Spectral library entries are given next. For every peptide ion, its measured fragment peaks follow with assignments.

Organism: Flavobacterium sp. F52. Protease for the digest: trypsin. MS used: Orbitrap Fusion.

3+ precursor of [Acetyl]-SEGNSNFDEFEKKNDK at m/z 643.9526
242.087 6
283.107 7
316.114 9 b(3)
376.180 6 y(3)
402.160 5
504.274 5 y(4)
517.189 5 b(5)
519.261 8 y(8)++
533.581 7
552.581 6
552.919 9
558.255 5
561.959 4
576.780 23 y(9)++
577.776 7
582.966 10
583.249 8
583.922 14
589.259 45
594.932 18
595.266 24
600.932 7 y(15)+++
601.271 16
612.273 7
622.594 5
623.003 11
626.267 4
627.943 4
630.285 6
631.943 15
632.280 21
632.367 4 y(5)
637.949 16 parent-H2O+++
638.282 24 parent-NH3+++
639.644 5
641.309 7 y(10)-H2O++
650.310 30 y(10)++
678.301 6
698.825 8 y(11)-NH3++
707.333 39 y(11)++
742.331 12 y(12)-NH3++
750.850 75 y(12)++
763.326 5
763.828 6
775.358 5
777.886 6
791.846 5
798.865 5 y(13)-H2O++
799.865 7
800.892 5
807.867 41 y(13)++
809.891 26
827.372 6 y(14)-H2O++
827.873 41 y(14)-NH3++
836.380 100 y(14)++
841.944 6
842.366 7
873.935 5
883.381 8
883.872 7 b(15)-NH3++
891.898 10 y(15)-H2O++
892.394 47 y(15)-NH3++
900.902 25 y(15)++
901.405 40 y(15)++ M+1
P(correct): 99%

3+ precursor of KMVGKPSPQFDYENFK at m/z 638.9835
260.150 6
293.112 8 internal-YE
326.212 6
359.209 8 b(3)
421.747 5
468.751 6 b(9)-NH3++
477.266 10 b(9)++
513.281 8
544.326 13 b(5)
556.294 7
573.304 7
573.983 5
577.630 18
585.758 7 y(9)-NH3++
594.271 29 y(9)++
594.330 5
599.794 7 b(11)-NH3++
600.313 6
608.309 9 b(11)++
608.811 12 b(11)++ M+1
611.270 5
615.320 8
617.671 22
621.956 5
623.985 7
627.629 7
627.970 14
628.827 9
633.013 7
633.308 100 parent-NH3+++
640.673 19
640.711 6
640.806 6
686.307 7 y(11)++
686.812 19
688.005 7
700.337 14
701.328 11
709.867 7
728.410 10 b(7)
742.372 6
754.361 12 b(13)++
759.364 5
769.897 6
771.394 7
773.396 8
773.886 8
778.870 26 y(13)++
801.897 27
803.386 9
811.383 8 b(14)++
815.352 16 y(6)
821.894 7
828.403 52 y(14)++
828.906 80 y(14)++ M+1
865.939 6
866.947 12
871.916 5
884.916 13 b(15)++
893.922 56 y(15)++
894.424 76 y(15)++ M+1
962.425 22 y(7)
1249.611 6
1371.608 7 y(11)
P(correct): 99%

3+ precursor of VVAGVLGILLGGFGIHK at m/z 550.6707
219.113 9
225.202 5
234.127 10
259.861 6
267.163 8
282.181 8
284.169 12 y(2)
313.228 11
323.142 8
326.223 5
327.210 5
383.269 8
398.243 7
398.272 9
405.241 14
409.284 7
412.252 4
423.290 7
454.283 5 y(4)
466.300 6
467.172 4
483.327 5
484.339 5
497.303 10
498.316 5
506.756 4
511.320 14
512.257 5
526.379 5
552.278 4
568.390 5
571.288 8
572.291 8
579.384 5
581.402 5
596.375 25 b(7)
596.409 6
601.347 5 y(5)
606.393 8
613.380 9
613.875 15
624.400 11
640.344 8
658.367 11 y(6)
659.375 17
660.344 17
674.315 7
691.918 6
697.359 9
697.772 5
715.384 100 y(7)
718.032 5
726.449 8 y(15)++
727.357 8
727.430 9
776.476 14
810.462 6
823.537 13
828.469 37 y(8)
883.600 10
941.552 33 y(9)
969.460 5
986.537 7
1111.655 5 y(11)
P(correct): 99%

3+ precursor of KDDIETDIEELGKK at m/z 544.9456
244.168 5
278.679 5 y(5)-H2O++
287.685 4 y(5)++
332.230 25 y(3)
343.195 9 y(6)-H2O++
344.143 5 internal-DDI
344.167 6
352.197 9 y(6)++
380.698 5
408.745 6 y(7)++
409.249 7
410.259 6
413.220 4
427.298 5 y(4)-H2O
442.722 7
445.308 10 y(4)
446.251 5
451.726 9
456.269 4
466.255 4 y(8)++
472.237 7 b(4)
492.195 4
516.779 6 y(9)++
533.268 6
533.608 17
538.943 23 parent-H2O+++
539.272 62 parent-NH3+++
539.606 83 parent-NH3+++ M+1
540.619 14
540.929 9
541.247 5
557.319 5 y(5)-NH3
572.305 5 y(10)-H2O++
573.287 6 a(5)
574.350 43 y(5)
581.301 6 y(10)++
587.258 5
601.277 40 b(5)
602.346 8
652.352 5
684.320 8 b(6)-H2O
686.364 12 y(6)-NH3
695.354 15 y(12)++
702.322 8 b(6)
703.337 5
703.394 100 y(6)
713.380 5
751.373 6
752.868 30 y(13)++
753.862 6
758.364 5
759.868 7
760.365 19
799.348 5 b(7)-H2O
800.329 5 b(7)-NH3
801.332 5
816.483 21 y(7)
817.355 86 b(7)
916.394 5
930.430 9 b(8)
931.501 14 y(8)
932.465 5
1032.551 4 y(9)
1161.606 4 y(10)
P(correct): 99%

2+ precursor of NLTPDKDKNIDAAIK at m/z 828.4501
228.132 12 b(2)
229.139 11
260.199 11 y(2)
272.173 16
310.179 17
329.184 15 b(3)
330.178 15
335.190 14
392.217 12
393.177 11
402.272 43 y(4)
413.137 13
422.168 16
445.162 13
469.240 11
514.251 11
585.285 22
591.248 15
612.366 11 y(6)-H2O
616.334 19
626.356 12
630.391 14 y(6)
631.836 12
655.355 14 y(12)-H2O++
657.327 11
664.281 15
664.359 51 y(12)++
665.866 46
683.797 12
684.300 12
690.349 21 b(13)-NH3++
698.855 12 b(13)++
706.771 12
712.321 11
714.887 33 y(13)++
715.387 46 y(13)++ M+1
741.106 14
741.398 17
754.312 13
755.400 15 b(14)++
755.894 17
756.394 20
763.376 16
765.346 11
766.858 12
776.422 13
782.389 11
794.364 12
802.909 12
806.856 12
811.914 18
812.385 11
813.496 11
815.355 13
819.440 93 parent-H2O++
820.928 17
821.388 13
821.460 12
821.944 12
824.044 16
830.363 97
830.376 100
912.475 11 b(8)
1070.537 11
P(correct): 99%